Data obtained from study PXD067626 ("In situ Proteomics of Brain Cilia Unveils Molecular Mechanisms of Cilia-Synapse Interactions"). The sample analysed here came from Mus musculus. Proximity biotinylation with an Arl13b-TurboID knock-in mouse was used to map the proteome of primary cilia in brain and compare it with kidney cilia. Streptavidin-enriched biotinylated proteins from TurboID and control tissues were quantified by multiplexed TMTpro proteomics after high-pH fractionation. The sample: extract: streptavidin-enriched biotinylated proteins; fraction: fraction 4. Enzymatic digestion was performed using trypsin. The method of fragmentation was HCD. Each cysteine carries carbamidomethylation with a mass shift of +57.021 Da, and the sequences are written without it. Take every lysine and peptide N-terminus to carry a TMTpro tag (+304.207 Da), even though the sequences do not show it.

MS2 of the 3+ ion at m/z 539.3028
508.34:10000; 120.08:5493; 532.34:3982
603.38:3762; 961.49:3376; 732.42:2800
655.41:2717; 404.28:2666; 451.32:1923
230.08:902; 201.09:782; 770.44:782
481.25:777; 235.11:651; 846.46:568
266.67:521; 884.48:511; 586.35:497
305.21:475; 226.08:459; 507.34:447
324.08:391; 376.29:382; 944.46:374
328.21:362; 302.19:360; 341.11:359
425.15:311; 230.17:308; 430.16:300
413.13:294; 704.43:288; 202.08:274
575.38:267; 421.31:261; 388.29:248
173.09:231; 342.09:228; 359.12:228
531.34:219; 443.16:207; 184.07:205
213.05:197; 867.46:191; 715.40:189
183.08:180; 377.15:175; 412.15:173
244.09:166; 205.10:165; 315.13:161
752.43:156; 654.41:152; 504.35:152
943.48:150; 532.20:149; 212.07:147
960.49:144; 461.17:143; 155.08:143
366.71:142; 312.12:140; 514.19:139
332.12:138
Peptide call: VQAENDFGK (0.99)
Modifications: only the fixed ones; Molecular formula: C59[13C]14H116N14[15N]4O22; Calculated monoisotopic mass: 1614.8863 Da; Error: +0.2 ppm; Cleavages seen: 8 of 8; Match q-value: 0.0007; Source protein: Neurofascin (Nfasc, Q810U3); Position in protein: 801-809; Protein's organism: Mus musculus; Observed mass: 1614.887 Da; Order taken from the database: none
Ions assigned: [(508.34, "y2"), (120.08, "immonium F"), (532.34, "b2"), (603.38, "b3"), (961.49, "b6"), (732.42, "b4"), (655.41, "y3"), (404.28, "b1"), (451.32, "y1"), (230.08, "internal-ND"), (201.09, "internal-AE"), (770.44, "y4"), (846.46, "b5"), (884.48, "y5"), (586.35, "b3-NH3"), (305.21, "cleaved tag"), (226.08, "internal-EN-H2O"), (376.29, "a1"), (944.46, "b6-NH3"), (328.21, "y3(2+)"), (341.11, "internal-END-H2O"), (430.16, "internal-AEND"), (704.43, "a4"), (202.08, "internal-ND-CO"), (575.38, "a3"), (173.09, "internal-AE-CO"), (359.12, "internal-END"), (867.46, "y5-NH3"), (715.40, "b4-NH3"), (183.08, "internal-AE-H2O"), (377.15, "internal-NDF"), (244.09, "internal-EN"), (205.10, "internal-FG"), (315.13, "internal-AEN"), (752.43, "y4-H2O"), (504.35, "a2"), (943.48, "b6-H2O")]